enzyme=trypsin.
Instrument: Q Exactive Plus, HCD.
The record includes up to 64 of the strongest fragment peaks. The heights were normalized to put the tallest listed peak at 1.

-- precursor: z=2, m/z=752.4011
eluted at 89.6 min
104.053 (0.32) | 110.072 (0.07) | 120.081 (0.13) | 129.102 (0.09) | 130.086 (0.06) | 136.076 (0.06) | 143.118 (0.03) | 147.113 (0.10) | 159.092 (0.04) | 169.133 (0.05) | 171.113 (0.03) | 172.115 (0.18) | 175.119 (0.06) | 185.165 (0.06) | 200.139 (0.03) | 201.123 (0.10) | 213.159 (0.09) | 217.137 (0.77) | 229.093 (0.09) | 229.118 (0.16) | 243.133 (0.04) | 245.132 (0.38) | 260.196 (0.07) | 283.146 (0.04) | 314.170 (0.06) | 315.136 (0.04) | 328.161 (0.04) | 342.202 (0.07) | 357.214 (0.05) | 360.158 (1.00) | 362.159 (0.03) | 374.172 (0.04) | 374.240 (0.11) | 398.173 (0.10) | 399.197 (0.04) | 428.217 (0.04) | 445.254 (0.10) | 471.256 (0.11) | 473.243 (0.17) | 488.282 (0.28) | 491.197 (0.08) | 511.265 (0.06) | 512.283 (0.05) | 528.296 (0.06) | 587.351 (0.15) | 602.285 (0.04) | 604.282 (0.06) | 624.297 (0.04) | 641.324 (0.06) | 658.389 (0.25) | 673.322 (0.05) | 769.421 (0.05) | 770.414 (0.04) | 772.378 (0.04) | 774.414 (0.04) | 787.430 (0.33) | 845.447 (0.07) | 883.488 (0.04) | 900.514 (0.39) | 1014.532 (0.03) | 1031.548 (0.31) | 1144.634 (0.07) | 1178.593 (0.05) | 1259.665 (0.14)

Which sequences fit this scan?
MLDLMLEAVNNIK
Conf.: near certain

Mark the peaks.
104.053: imm. M, 129.102: y1-H2O, 130.086: y1-NH3, 143.118: int AV-CO, 147.113: y1, 171.113: int AV, 201.123: int LD-CO, 217.137: a2, 229.093: int NN, 229.118: int LD, 243.133: int LE, 245.132: b2, 260.196: y2, 314.170: int LEA, 328.161: int VNN, 342.202: int LDL, 357.214: y3-NH3, 360.158: b3, 374.172: int MLE, 374.240: y3, 399.197: int AVNN, 471.256: y4-NH3, 473.243: b4, 488.282: y4, 587.351: y5, 604.282: b5, 658.389: y6, 769.421: y7-H2O, 787.430: y7, 883.488: y8-NH3, 900.514: y8, 1014.532: y9-NH3, 1031.548: y9, 1144.634: y10, 1259.665: y11

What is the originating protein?
Polypeptide N-acetylgalactosaminyltransferase 3 (GALNT3, Q14435), residues 62 to 74.

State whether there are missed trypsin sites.
No.